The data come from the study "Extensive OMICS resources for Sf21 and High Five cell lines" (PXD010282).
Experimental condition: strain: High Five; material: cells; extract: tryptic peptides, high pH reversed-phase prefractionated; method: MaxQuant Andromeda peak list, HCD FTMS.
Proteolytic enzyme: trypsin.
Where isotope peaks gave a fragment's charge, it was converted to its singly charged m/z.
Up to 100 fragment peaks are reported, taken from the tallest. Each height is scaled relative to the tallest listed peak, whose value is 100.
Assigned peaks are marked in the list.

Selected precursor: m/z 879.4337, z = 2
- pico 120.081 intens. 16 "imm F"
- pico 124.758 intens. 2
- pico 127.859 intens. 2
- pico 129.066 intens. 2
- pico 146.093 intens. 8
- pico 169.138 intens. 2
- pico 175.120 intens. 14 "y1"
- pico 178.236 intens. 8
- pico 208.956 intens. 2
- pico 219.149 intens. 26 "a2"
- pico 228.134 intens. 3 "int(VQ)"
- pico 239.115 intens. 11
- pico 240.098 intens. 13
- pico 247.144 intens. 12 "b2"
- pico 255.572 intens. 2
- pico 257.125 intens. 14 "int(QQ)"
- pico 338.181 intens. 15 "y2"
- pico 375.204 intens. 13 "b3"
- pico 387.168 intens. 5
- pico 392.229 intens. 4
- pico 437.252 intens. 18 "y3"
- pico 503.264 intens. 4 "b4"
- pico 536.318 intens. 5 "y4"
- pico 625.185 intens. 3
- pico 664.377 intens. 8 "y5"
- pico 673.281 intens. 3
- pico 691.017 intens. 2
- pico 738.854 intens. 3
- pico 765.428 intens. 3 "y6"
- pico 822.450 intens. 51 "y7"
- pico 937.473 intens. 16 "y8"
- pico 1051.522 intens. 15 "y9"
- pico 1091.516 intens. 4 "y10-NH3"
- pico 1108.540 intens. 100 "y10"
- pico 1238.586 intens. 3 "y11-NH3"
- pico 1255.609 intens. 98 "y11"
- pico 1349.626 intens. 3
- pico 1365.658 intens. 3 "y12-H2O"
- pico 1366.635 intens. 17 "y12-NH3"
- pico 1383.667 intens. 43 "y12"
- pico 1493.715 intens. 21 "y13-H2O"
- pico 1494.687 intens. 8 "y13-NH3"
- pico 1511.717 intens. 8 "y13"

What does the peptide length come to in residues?
Residues: 15.

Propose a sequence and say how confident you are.
  FVQQFGNDGTQVVYR (99%)